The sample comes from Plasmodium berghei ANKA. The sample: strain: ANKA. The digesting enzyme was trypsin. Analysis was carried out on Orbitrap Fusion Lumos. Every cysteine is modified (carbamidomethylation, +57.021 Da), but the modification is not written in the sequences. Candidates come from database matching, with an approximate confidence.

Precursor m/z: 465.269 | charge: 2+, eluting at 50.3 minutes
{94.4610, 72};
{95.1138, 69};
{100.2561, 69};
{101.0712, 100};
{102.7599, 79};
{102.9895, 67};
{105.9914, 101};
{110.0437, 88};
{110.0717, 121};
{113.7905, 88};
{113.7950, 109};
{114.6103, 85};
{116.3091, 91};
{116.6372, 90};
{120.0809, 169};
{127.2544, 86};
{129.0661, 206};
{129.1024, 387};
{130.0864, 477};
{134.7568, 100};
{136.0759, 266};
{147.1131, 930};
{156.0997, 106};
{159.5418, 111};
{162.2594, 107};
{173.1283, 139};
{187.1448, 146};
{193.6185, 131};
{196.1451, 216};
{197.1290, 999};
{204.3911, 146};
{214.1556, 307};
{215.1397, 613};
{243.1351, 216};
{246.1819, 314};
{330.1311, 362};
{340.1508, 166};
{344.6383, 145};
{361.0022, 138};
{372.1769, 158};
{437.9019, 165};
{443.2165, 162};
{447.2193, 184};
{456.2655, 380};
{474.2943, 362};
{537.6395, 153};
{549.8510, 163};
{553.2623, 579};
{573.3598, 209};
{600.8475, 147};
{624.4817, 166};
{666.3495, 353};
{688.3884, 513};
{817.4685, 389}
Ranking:
* QIDVDLVK	0.99
PTMs: none
Monoisotopic mass: 928.5229 Da
Intensity explained: 46%
Bonds covered: 5 of 7
Identified fragments: 101.0712: a1 | 129.1024: y1-H2O | 130.0864: y1-NH3 | 147.1131: y1 | 214.1556: a2 | 246.1819: y2 | 330.1311: internal DVD | 340.1508: b3-NH3 | 443.2165: internal IDVD | 456.2655: precursor-H2O++ | 474.2943: y4 | 553.2623: b5-H2O | 573.3598: y5 | 666.3495: b6-H2O | 688.3884: y6